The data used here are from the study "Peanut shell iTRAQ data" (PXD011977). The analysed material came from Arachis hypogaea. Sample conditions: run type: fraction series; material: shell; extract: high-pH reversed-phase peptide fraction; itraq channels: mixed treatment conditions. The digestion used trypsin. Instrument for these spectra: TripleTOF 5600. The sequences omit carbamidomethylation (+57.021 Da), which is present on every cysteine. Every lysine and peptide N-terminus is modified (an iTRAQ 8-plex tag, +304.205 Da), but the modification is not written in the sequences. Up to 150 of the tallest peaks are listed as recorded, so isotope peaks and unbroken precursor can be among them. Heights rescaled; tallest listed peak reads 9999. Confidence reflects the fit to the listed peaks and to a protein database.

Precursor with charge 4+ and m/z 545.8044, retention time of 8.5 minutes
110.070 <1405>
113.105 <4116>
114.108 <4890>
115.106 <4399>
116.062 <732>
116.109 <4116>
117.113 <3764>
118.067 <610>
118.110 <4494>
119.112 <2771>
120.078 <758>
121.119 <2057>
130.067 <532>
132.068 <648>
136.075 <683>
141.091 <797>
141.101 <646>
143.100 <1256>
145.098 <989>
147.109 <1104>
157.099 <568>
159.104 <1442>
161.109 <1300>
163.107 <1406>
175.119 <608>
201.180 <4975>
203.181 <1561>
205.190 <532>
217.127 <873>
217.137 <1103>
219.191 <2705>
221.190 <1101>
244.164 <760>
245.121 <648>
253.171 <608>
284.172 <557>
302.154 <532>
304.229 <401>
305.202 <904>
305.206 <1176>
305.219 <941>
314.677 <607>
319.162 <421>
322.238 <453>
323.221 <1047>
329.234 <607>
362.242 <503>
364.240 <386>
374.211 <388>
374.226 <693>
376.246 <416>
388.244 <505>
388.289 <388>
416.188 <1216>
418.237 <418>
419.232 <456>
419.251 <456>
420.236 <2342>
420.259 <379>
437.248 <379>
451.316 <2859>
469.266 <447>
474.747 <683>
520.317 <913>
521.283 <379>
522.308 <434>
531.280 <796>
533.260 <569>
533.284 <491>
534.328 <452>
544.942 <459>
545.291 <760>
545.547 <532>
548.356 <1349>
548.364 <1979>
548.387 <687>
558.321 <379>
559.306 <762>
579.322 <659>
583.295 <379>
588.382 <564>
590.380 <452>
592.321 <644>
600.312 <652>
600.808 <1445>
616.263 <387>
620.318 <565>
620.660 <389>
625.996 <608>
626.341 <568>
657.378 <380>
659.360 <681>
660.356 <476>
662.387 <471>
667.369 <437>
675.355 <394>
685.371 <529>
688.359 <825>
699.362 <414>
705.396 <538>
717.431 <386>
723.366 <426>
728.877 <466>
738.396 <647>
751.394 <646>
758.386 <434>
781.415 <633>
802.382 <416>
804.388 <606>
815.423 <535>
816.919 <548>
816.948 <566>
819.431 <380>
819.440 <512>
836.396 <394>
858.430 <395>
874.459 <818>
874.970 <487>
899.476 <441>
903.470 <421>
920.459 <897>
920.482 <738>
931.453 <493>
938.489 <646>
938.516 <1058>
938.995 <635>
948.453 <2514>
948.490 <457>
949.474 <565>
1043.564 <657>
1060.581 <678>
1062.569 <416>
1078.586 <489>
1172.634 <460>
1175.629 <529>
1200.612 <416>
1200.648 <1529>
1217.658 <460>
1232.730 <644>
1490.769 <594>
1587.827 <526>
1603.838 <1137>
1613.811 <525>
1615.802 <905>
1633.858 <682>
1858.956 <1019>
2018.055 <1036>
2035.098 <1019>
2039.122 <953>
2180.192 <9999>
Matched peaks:
m/z 113.105: tag reporter
m/z 114.108: tag reporter
m/z 115.106: tag reporter
m/z 116.109: tag reporter
m/z 117.113: tag reporter
m/z 118.110: tag reporter
m/z 119.112: tag reporter
m/z 121.119: tag reporter
m/z 416.188: internal PFGN
m/z 420.236: b1
m/z 451.316: y1
m/z 474.747: b5^2
m/z 531.280: b6^2
m/z 548.356: a2
m/z 548.364: y2
m/z 558.321: b2-H2O
m/z 559.306: b2-NH3
m/z 600.312: b7-H2O^2
m/z 600.808: b7-NH3^2
m/z 688.359: b3-NH3
m/z 705.396: b3
m/z 751.394: b10-NH3^2
m/z 802.382: b4-NH3
m/z 816.919: b11^2
m/z 819.440: b4
m/z 931.453: b5-NH3
m/z 948.453: b5
m/z 1200.648: b7-NH3
m/z 1217.658: b7
m/z 1232.730: y8
m/z 1587.827: y11-NH3
m/z 1615.802: b11-NH3
m/z 2180.192: parent
Candidate: DRENEIRPFGNPK (high)
Mods: only the fixed ones
Molecular formula: C81[13C]14H154N28[15N]2O28
Calculated monoisotopic mass: 2179.1959 Da
Backbone bonds with an ion: 8 of 12
Precursor neutral mass: 2179.188 Da
Residues the ladder does not order: R2-E3, P8-N11